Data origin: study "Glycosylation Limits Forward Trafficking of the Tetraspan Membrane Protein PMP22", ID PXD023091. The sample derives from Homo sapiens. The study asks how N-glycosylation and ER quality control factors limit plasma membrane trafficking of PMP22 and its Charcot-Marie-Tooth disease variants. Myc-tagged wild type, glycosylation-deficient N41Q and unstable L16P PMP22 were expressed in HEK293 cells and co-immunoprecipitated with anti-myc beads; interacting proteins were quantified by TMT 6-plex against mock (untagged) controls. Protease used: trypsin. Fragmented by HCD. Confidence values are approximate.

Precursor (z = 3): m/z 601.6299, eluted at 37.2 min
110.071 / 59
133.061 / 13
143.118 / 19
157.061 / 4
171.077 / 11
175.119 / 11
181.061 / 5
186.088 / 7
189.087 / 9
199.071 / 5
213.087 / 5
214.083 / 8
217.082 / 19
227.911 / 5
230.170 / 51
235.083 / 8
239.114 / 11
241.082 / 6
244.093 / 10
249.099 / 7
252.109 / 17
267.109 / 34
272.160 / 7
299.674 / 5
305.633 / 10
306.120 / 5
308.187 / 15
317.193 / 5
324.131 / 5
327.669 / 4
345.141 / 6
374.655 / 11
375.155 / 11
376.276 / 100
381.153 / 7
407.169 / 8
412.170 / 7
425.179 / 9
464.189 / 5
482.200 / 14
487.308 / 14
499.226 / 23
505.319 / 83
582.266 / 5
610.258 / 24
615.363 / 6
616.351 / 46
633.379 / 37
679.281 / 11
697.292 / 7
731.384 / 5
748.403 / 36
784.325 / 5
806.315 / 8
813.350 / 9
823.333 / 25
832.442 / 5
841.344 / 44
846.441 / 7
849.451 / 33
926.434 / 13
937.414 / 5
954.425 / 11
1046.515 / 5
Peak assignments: y1 +K(tmt) at 376.276 | y2 +E at 505.319 | y3 +Q at 633.379 | y3^2 at 317.193 | y4 +D at 748.403 | y5 +T at 849.451 | b2 +HE at 267.109 | b3 +G at 324.131 | b4 +T at 425.179 | b5 +G at 482.200 | b6 +Q at 610.258 | b6^2 at 305.633 | b7 +S at 697.292 | b8 +S at 784.325 | b9 +G at 841.344 | b10 +I at 954.425 | y2-H2O at 487.308 | y3-H2O at 615.363 | y3-NH3 at 616.351 | y3-H2O^2 at 308.187 | y4-NH3 at 731.384 | b2-H2O at 249.099 | b3-H2O at 306.120 | b4-H2O at 407.169 | b5-H2O at 464.189 | b7-H2O at 679.281 | b9-H2O at 823.333 | b9-H2O^2 at 412.170 | a2 at 239.114 | a6 at 582.266 | a9 at 813.350 | a10 at 926.434 | GQ internal at 186.088 | TD-CO internal at 189.087 | TD-H2O internal at 199.071 | TD internal at 217.082 | DQ internal at 244.093 | GIT internal at 272.160 | TDQ internal at 345.141 | Imm-H at 110.071 | intact tag at 230.170
Possible peptides:
- HEGTGQSSGITDQEK(tmt) | firm
Modified residues: a TMT 6/10/11-plex tag on K15
Chemical formula: C70[13C]4H120N21[15N]O30
Monoisotopic mass: 1801.8645 Da
Explained intensity: 80%
Protein: CCR4-NOT transcription complex subunit 10 (CNOT10, Q9H9A5)
Position in protein: 14-28
Organism: Homo sapiens